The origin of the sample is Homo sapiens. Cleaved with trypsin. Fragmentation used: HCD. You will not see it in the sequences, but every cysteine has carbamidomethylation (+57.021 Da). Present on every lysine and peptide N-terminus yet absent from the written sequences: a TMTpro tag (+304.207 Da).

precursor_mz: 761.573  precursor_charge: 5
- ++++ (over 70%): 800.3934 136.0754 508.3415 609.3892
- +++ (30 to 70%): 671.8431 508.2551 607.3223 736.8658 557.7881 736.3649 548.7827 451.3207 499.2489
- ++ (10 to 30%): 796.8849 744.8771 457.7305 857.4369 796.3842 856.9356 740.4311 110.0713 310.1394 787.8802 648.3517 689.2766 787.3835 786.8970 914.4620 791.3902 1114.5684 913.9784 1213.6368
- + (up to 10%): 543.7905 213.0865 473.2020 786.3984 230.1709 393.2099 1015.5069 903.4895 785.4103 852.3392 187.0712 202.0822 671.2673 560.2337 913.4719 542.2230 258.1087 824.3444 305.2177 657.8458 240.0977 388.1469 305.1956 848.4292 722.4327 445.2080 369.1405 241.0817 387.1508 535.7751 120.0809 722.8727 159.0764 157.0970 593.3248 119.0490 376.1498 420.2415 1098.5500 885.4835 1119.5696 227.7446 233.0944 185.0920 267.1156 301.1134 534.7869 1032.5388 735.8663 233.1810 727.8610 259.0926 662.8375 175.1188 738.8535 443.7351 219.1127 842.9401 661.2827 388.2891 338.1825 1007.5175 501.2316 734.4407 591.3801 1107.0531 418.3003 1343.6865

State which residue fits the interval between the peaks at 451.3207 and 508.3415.
The spacing of 57.0208 matches glycine (G), whose residue mass is 57.0215.

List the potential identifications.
{"DIDHETVVEEQIIGENSPPDYSEYMTGK": 0.99}

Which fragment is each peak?
800.39 [b11 2+], 136.08 [immonium Y], 508.34 [y2], 609.39 [y3], 671.84 [b9 2+], 508.26 [b6 2+], 607.32 [b8 2+], 736.87 [b10 2+ 13C], 557.79 [b7 2+], 736.36 [b10 2+], 548.78 [b7-H2O 2+], 451.32 [y1], 499.25 [b6-H2O 2+], 796.88 [y11 2+ 13C], 457.73 [b5 2+], 857.44 [b12 2+ 13C], 796.38 [y11 2+], 856.94 [b12 2+], 740.43 [y4], 110.07 [immonium H], 310.14 [internal PPD], 787.88 [y11-H2O 2+ 13C], 648.35 [b3], 689.28 [internal PPDYSE], 787.38 [y11-H2O 2+], 914.46 [b5], 791.39 [b11-H2O 2+], 1114.57 [b7], 913.98 [b13 2+ 13C], 1213.64 [b8], 213.09 [internal PD], 473.20 [internal PPDY], 393.21 [b4 2+], 1015.51 [b6], 903.49 [y5], 785.41 [b4], 187.07 [internal GE], 202.08 [internal NS], 560.23 [internal PPDYS], 913.47 [b13 2+], 258.11 [internal EQ], 240.10 [internal EQ-H2O], 388.15 [internal GENS], 305.20 [y3 2+], 848.43 [b12-NH3 2+], 369.14 [internal EEQ-H2O], 241.08 [internal EE-H2O], 387.15 [internal EEQ], 159.08 [internal TG], 157.10 [internal SP-CO], 376.15 [internal PDY], 420.24 [b1], 885.48 [y5-H2O], 1119.57 [y7], 233.09 [internal MT], 185.09 [internal SP], 301.11 [internal GEN], 1032.54 [y6], 259.09 [internal EE], 662.84 [b9-H2O 2+], 738.85 [y10-H2O 2+], 443.74 [y5-NH3 2+], 591.38 [y3-H2O], 1107.05 [b17 2+]